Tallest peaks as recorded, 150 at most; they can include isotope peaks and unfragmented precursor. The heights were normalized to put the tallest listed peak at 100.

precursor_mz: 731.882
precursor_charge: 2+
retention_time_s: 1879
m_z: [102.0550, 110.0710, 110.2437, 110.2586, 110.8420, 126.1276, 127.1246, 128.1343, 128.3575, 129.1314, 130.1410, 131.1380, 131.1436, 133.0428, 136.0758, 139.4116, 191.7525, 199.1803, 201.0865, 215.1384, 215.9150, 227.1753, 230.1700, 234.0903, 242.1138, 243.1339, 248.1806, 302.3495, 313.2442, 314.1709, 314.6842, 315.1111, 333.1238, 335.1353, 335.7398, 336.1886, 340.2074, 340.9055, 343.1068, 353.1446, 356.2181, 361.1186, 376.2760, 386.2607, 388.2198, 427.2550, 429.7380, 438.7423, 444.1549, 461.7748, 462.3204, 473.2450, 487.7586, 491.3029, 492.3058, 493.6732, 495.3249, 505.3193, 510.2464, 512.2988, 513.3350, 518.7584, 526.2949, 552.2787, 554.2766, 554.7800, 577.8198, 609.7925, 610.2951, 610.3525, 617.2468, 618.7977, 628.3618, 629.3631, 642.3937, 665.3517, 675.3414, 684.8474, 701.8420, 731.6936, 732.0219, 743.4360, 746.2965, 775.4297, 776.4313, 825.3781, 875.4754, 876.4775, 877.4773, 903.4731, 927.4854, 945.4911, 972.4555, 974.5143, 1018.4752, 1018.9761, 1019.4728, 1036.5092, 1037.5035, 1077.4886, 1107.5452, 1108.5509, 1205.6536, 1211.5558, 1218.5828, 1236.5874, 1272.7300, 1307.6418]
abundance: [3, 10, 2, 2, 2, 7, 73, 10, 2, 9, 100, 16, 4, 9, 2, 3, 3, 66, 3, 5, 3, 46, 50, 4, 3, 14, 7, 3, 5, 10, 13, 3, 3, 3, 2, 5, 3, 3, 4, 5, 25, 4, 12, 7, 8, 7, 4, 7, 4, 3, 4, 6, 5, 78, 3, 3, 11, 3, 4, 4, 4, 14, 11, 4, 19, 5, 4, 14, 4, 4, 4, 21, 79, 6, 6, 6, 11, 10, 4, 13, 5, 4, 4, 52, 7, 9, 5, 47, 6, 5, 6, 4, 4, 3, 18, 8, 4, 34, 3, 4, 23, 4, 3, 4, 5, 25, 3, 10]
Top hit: LLEAC[+57.0215]TFHK[+229.1629]D
ID confidence: almost certain, 99%
Runners-up: nothing close
Elemental formula: C62[13C]4H104N15[15N]O19S | Theoretical neutral mass: 1461.7489 Da | Matched intensity: 78% | Backbone bonds with an ion: 8 of 9 | Source protein: Serotransferrin (TF, A0ABI7XZV6) | Residues: 699-708 | Species: Felis catus | Neutral mass: 1461.749 Da | Stretches of unproven order: K9-D10
Ion assignments:
ion	m/z
reporter ion	130.1410
y3+	628.3618
y2+	491.3029
reporter ion	127.1246
a2+	199.1803
y4+	775.4297
tag ion	230.1700
y5+	876.4775
b2+	227.1753
y6+	1036.5092
y8+	1236.5874
b3+	356.2181
y7+	1107.5452
y8++	618.7977
y7++	554.2766
reporter ion	131.1380
y8-H2O++	609.7925
y6++	518.7584
internal-LE	243.1339
y9++	675.3414
internal-HK[+229.1629]	495.3249
internal-LEA	314.1709
H immonium	110.0710
reporter ion	128.1343
reporter ion	129.1314
C(cam) immonium	133.0428
y4+ isotope	776.4313
b4+	427.2550
y5++	438.7423
reporter ion	126.1276
y5+ isotope	877.4773
y3+ isotope	629.3631
internal-FHK[+229.1629]	642.3937
y8-H2O+	1218.5828
y7++ isotope	554.7800
internal-LE-CO	215.1384
reporter ion	131.1436
internal-EAC[+57.0215]-H2O	343.1068
internal-EAC[+57.0215]	361.1186
y8-H2O++ isotope	610.2951
y5-H2O++	429.7380
y7+ isotope	1108.5509
y3-H2O+	610.3525
y6-NH3++	510.2464
b8+	972.4555
internal-TFHK[+229.1629]	743.4360
internal-AC[+57.0215]T	333.1238
y2+ isotope	492.3058
internal-AC[+57.0215]T-H2O	315.1111
y6+ isotope	1037.5035
internal-EA	201.0865
E immonium	102.0550

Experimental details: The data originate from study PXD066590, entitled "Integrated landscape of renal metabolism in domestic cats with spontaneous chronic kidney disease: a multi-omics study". Sample source (organism): Felis catus. Recorded for this sample: material: kidney medulla. The peptides result from digestion with trypsin. Instrument for these spectra: Orbitrap Fusion Lumos.